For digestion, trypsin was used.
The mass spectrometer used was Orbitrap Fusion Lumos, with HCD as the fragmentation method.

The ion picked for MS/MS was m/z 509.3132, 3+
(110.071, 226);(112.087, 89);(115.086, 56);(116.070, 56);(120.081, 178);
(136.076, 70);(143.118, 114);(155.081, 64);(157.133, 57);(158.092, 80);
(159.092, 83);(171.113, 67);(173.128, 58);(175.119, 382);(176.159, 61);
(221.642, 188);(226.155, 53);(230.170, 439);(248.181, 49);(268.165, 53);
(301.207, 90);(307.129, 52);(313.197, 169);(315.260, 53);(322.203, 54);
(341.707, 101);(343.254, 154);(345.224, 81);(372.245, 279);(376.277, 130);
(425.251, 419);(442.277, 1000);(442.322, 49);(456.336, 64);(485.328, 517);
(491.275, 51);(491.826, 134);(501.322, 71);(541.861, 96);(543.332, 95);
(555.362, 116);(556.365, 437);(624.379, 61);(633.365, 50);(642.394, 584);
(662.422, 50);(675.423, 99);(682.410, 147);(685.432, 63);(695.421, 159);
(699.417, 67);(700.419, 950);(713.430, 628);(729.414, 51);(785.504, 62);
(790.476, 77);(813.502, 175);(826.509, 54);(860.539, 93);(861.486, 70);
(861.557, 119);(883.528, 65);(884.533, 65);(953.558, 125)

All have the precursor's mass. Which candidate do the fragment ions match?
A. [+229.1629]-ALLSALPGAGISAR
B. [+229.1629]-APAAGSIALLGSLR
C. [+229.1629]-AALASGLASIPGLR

Best fit: C
Matching b and y ions: 3 for A, 2 for B and 16 for C.

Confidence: confident, 99%
Matched peaks: [(175.119, "y1"), (345.224, "y3"), (442.277, "y4"), (221.642, "y4++"), (555.362, "y5"), (642.394, "y6"), (713.430, "y7"), (826.509, "y8"), (883.528, "y9"), (301.207, "b1"), (372.245, "b2"), (485.328, "b3"), (556.365, "b4"), (700.419, "b6"), (813.502, "b7"), (884.533, "b8"), (158.092, "y1-NH3"), (425.251, "y4-NH3"), (624.379, "y6-H2O"), (695.421, "y7-H2O"), (682.410, "b6-H2O"), (953.558, "b9-H2O"), (785.504, "a7"), (143.118, "int GL-CO"), (155.081, "int PG"), (171.113, "int GL"), (268.165, "int IPG"), (112.087, "imm R-NH3"), (230.170, "tag ion")]